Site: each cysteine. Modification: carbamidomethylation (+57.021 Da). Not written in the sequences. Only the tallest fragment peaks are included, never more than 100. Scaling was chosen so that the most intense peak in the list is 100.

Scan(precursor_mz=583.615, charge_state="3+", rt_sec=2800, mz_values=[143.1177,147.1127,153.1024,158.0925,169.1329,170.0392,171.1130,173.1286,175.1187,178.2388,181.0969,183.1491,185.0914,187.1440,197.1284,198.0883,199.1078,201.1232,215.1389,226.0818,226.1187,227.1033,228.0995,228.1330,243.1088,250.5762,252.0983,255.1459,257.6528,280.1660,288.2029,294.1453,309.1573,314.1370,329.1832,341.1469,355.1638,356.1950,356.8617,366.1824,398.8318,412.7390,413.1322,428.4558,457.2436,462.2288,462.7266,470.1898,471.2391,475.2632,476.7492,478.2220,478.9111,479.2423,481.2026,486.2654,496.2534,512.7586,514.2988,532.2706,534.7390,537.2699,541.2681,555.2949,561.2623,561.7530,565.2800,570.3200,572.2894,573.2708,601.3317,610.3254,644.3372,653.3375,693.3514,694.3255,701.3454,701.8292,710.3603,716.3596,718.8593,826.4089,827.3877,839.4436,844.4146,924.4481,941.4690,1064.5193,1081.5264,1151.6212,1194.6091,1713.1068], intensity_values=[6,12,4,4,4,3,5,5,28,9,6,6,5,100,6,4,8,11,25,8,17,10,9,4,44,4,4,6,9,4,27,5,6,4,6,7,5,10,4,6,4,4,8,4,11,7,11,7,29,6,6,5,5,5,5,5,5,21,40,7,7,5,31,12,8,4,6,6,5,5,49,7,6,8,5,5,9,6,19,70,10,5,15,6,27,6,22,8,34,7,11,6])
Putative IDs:
* TLNQLGT[Phospho]PQDSPELR: 99%
PTMs: phosphorylation on T7
Calculated monoisotopic mass: 1747.8142 Da
Backbone bonds with an ion: 11 of 14
Source protein: Syntaxin-7 (Stx7, O70439)
Protein's organism: Mus musculus
Precursor neutral mass: 1747.823 Da
Stretches of unproven order: T1-L2, G6-T7, P12-E13
Fragment matches: {"175.1187": "y1", "288.2029": "y2", "514.2988": "y4", "257.6528": "y4^2", "601.3317": "y5", "716.3596": "y6", "844.4146": "y7", "941.4690": "y8", "471.2391": "y8^2", "215.1389": "b2", "329.1832": "b3", "457.2436": "b4", "570.3200": "b5", "158.0925": "y1-NH3", "826.4089": "y7-H2O", "827.3877": "y7-NH3", "924.4481": "y8-NH3", "462.2288": "y8-H2O^2", "462.7266": "y8-NH3^2", "512.7586": "y9-H3PO4^2", "1081.5264": "y10-H3PO4", "541.2681": "y10-H3PO4^2", "1194.6091": "y11-H3PO4", "701.8292": "y12-H2O^2", "718.8593": "y13-H3PO4^2", "197.1284": "b2-H2O", "610.3254": "b6-NH3", "187.1440": "a2", "143.1177": "internal LG-CO", "171.1130": "internal LG", "185.0914": "internal SP", "199.1078": "internal PE-CO", "226.1187": "internal PQ", "227.1033": "internal PE", "228.1330": "internal LN", "243.1088": "internal NQ", "314.1370": "internal SPE", "341.1469": "internal PQD", "356.1950": "internal LNQ"}

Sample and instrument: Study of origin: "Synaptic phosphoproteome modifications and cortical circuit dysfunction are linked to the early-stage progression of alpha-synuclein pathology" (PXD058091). The sample material stems from Mus musculus. Sample details: strain: C57; material: sensorimotor cortex homogenate; treatment: monomeric alpha-synuclein (control); time: 3 months post-injection; extract: phosphopeptide enrichment (PolyMAC). The digesting enzyme was trypsin. Mass spectrometer Orbitrap Fusion Lumos, fragmentation HCD.